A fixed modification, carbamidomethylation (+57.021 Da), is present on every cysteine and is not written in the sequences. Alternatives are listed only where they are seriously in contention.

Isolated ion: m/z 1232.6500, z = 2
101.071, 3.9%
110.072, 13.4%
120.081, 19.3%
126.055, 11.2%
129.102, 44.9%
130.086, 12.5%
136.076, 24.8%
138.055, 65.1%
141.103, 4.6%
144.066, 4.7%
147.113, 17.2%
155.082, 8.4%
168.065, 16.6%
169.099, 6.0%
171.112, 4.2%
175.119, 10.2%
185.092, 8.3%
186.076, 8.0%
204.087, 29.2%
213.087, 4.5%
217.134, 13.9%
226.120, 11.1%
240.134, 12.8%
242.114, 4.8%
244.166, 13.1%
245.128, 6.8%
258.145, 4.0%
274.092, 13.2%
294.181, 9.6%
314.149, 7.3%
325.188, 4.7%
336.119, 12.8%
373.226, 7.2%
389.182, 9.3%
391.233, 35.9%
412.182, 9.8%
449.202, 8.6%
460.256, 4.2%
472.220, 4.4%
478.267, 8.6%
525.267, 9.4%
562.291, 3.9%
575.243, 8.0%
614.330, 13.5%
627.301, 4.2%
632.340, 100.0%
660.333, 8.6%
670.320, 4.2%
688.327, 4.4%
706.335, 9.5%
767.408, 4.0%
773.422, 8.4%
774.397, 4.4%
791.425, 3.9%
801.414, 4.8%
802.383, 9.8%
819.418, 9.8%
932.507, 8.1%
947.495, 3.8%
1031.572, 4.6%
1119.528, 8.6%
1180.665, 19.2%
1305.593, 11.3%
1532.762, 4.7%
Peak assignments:
147.113	y1
294.181	y2
391.233	y3
478.267	y4
632.340	y6
947.495	y9
1119.528	y11
1305.593	y12
1532.762	y14
258.145	b2
706.335	b6
819.418	b7
932.507	b8
1031.572	b9
129.102	y1-H2O
130.086	y1-NH3
460.256	y4-H2O
614.330	y6-H2O
240.134	b2-H2O
412.182	b4-H2O
575.243	b5-H2O
688.327	b6-H2O
801.414	b7-H2O
802.383	b7-NH3
791.425	a7
155.082	internal PG
185.092	internal SP
217.134	internal PF-CO
242.114	internal PGS
245.128	internal PF
336.119	internal GDY
389.182	internal GSPF
449.202	internal GDYI
120.081	immonium F
136.076	immonium Y
Candidate peptides: {"EKGDYILIVKWGDESVPGSPFK": "90%"}
Calculated mass: 2463.2686 Da; Precursor mass error: +6.8 ppm; Protein: Filamin-C (FLNC, Q14315); Location: 2700-2721; Species: Homo sapiens; Neutral mass: 2463.285 Da; Residues the ladder does not order: E1-K2, G3-I6, G12-D13, E14-V16, P17-G18

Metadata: The sample material stems from Homo sapiens. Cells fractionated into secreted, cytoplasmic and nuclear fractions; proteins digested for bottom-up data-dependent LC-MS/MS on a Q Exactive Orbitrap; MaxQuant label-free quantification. Sample conditions: material: primary fibroblasts; treatment: untreated control; extract: cytoplasmic fraction; method: LC-MS/MS data-dependent, Q Exactive, label-free. Proteins were cut into peptides with trypsin. Tandem mass spectra were obtained by HCD.